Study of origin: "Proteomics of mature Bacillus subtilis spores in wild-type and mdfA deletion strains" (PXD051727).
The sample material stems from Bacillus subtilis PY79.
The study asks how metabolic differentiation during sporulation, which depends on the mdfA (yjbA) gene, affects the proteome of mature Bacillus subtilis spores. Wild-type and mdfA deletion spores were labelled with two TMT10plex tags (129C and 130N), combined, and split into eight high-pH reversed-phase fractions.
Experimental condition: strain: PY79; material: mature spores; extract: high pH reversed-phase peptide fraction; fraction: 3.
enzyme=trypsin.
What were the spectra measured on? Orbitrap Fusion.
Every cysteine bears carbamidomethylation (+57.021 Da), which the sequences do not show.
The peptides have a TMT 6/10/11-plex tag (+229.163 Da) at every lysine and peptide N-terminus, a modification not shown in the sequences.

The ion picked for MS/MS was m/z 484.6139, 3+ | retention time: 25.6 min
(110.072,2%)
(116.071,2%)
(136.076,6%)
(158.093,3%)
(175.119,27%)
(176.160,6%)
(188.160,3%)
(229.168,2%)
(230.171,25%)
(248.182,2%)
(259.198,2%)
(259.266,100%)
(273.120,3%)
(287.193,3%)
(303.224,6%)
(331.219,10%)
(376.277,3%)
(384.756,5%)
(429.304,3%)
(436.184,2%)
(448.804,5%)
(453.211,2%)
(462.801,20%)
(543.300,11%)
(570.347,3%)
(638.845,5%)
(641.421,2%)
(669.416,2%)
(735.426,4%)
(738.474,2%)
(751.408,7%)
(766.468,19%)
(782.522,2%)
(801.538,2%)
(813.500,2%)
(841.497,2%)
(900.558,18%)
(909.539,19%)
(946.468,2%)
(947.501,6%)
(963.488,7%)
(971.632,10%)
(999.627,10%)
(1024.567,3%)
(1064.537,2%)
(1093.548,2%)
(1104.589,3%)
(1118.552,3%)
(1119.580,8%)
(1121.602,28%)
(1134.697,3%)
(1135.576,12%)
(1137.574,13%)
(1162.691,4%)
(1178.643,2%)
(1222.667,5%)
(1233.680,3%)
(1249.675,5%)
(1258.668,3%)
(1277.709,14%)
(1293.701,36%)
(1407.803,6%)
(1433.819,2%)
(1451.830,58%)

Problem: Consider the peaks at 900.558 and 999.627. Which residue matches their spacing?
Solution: Taking the difference yields 99.069, in agreement with valine (V), residue mass 99.068.

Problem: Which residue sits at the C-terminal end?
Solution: Arginine (R)

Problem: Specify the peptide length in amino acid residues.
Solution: Its length is 8 residues.

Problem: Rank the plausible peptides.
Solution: TPDKVYDR (firm, 99%)

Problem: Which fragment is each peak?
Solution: {"1451.830": "precursor", "175.119": "y1", "230.171": "tag ion", "909.539": "y5", "900.558": "b4", "1277.709": "b7", "543.300": "b3", "971.632": "a5", "331.219": "b1", "999.627": "b5", "303.224": "a1", "947.501": "internal-PDKVYD", "136.076": "imm(Y)", "1162.691": "b6", "735.426": "internal-DKVY", "1134.697": "a6", "158.093": "y1-NH3", "1024.567": "y6", "273.120": "y2-NH3", "570.347": "internal-PDK", "1104.589": "y7-NH3", "453.211": "y3", "669.416": "internal-PDKV", "436.184": "y3-NH3"}

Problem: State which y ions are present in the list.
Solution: y1, y3, y5 and y6.

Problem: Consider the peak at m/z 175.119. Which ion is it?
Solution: For m/z 175.119, the assignment is y1: the last residue (R), charge 1+.